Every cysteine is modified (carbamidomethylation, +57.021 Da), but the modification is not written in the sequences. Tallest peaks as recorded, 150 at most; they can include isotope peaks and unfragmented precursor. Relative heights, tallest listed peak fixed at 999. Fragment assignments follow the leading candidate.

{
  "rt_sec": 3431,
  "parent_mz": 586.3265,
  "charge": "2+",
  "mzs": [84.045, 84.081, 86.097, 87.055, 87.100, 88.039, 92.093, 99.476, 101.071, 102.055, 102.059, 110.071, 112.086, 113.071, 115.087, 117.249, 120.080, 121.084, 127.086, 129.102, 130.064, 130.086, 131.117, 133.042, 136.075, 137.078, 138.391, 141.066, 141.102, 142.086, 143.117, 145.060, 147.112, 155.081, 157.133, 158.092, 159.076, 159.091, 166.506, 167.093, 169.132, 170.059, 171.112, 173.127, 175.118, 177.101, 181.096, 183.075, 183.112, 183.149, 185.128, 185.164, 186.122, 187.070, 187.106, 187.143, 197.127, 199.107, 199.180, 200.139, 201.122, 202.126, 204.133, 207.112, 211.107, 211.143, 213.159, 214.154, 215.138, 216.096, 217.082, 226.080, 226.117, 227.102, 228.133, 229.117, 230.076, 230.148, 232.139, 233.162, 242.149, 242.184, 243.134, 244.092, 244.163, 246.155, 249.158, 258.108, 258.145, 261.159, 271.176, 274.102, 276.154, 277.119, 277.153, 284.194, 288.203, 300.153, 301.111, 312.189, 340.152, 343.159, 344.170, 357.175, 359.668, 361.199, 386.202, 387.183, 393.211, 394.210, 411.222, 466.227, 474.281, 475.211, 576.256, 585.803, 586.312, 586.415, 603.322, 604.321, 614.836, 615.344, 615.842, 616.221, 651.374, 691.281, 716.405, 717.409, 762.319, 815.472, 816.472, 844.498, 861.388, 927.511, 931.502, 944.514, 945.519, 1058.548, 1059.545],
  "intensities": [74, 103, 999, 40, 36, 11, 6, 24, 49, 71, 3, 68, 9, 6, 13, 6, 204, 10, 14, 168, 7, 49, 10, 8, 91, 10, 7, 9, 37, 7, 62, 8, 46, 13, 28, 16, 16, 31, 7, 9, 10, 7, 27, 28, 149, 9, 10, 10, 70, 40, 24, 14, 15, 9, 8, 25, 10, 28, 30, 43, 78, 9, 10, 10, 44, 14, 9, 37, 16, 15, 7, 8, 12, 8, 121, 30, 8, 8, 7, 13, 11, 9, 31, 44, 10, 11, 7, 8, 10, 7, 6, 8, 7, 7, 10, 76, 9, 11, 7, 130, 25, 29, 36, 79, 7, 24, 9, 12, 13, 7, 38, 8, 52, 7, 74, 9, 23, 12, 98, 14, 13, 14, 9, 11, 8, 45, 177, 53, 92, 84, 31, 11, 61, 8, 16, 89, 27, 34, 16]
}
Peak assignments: 175.118 = y1 +R | 361.199 = y2 +W | 474.281 = y3 +I | 603.322 = y4 +E | 716.405 = y5 +I | 815.472 = y6 +V | 944.514 = y7 +E | 1058.548 = y8 +N | 228.133 = b2 +LN | 357.175 = b3 +E | 158.092 = y1-17 | 344.170 = y2-17 | 211.107 = b2-17 | 340.152 = b3-17 | 200.139 = a2 | 185.164 = internal VI-28 | 201.122 = internal EV-28 | 213.159 = internal VI | 215.138 = internal IE-28 | 216.096 = internal NE-28 | 226.080 = internal NE-18 | 229.117 = internal EV | 243.134 = internal IE | 244.092 = internal NE | 343.159 = internal NEV | 84.045 = Imm-E-18 | 86.097 = Imm-L/I | 87.055 = Imm-N | 102.055 = Imm-E | 112.086 = Imm-R-17 | 159.091 = Imm-W | 87.100 = Imm-L/I+i | 202.126 = internal EV-28+i | 604.321 = y4+i | 717.409 = y5+i | 816.472 = y6+i | 945.519 = y7+i | 1059.545 = y8+i
Rank 1: LNEVIEIWR
Chance of being right: 0.99
PTMs: none
Chemical formula: C54H86N14O15
Monoisotopic mass: 1170.6397 Da
Mass error: -1.1 ppm
Explained intensity: 53%
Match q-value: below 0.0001
Protein match: NIPSNAP domain-containing protein (PTTT1_LOCUS36386, A0A8J9TSN9)
Taxon: Phaeodactylum tricornutum
Order not shown by the fragments: none

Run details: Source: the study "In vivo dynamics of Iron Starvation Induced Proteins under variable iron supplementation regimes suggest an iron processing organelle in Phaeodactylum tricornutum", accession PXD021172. Source species: Phaeodactylum tricornutum. Sample conditions: material: cells. The peptides come from proteins digested with trypsin. These spectra were measured on Q Exactive Plus.